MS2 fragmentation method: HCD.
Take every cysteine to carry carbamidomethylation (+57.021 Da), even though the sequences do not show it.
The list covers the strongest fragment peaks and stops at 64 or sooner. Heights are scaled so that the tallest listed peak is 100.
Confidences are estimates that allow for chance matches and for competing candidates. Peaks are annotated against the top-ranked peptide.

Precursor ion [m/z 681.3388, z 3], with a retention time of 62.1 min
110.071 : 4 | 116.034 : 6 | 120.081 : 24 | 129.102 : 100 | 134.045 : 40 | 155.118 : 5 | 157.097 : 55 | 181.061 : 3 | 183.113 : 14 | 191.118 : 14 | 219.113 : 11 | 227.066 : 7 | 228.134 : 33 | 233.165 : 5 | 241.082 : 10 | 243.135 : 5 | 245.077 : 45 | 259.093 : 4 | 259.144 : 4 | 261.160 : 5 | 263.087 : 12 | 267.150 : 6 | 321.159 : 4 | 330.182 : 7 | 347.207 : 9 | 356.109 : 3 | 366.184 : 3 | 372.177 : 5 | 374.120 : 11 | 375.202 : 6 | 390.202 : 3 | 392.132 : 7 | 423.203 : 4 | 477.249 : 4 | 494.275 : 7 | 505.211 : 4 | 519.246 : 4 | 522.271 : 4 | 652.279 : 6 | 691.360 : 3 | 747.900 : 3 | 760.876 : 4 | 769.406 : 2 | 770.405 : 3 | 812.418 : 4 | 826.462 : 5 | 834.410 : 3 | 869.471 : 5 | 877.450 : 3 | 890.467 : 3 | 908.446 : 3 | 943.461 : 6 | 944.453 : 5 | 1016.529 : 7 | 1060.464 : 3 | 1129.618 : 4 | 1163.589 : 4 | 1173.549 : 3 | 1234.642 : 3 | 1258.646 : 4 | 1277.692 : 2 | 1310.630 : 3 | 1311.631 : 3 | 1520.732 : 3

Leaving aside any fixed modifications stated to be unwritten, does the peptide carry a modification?
No, nothing to report.

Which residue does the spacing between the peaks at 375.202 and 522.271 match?
Gap of 147.069 observed, consistent with residue mass 147.068 for phenylalanine (F).

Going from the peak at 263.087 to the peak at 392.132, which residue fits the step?
The gap amounts to 129.045; the matching residue is glutamate (E) at residue mass 129.043.

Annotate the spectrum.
[(134.045, "y1"), (263.087, "y2"), (392.132, "y3"), (505.211, "y4"), (652.279, "y5"), (1060.464, "y9"), (1173.549, "y10"), (1520.732, "y13"), (760.876, "y13^2"), (834.410, "y14^2"), (943.461, "y16^2"), (157.097, "b2"), (228.134, "b3"), (375.202, "b4"), (522.271, "b5"), (869.471, "b8"), (769.406, "b14^2"), (890.467, "b16^2"), (116.034, "y1-18"), (245.077, "y2-18"), (374.120, "y3-18"), (129.102, "a2"), (347.207, "a4"), (494.275, "a5"), (191.118, "internal-AF-28"), (219.113, "internal-AF"), (233.165, "internal-FI-28"), (241.082, "internal-EE-18"), (243.135, "internal-IE"), (259.093, "internal-EE"), (261.160, "internal-FI"), (366.184, "internal-AFF"), (372.177, "internal-IEE"), (390.202, "internal-FIE"), (423.203, "internal-HIGD"), (519.246, "internal-FIEE"), (110.071, "immonium H"), (120.081, "immonium F")]

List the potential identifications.
GVAFFPLHIGDHVFIEED (0.99)

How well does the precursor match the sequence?
The calculated value is m/z 681.3388, and the resulting error is 0.0 ppm.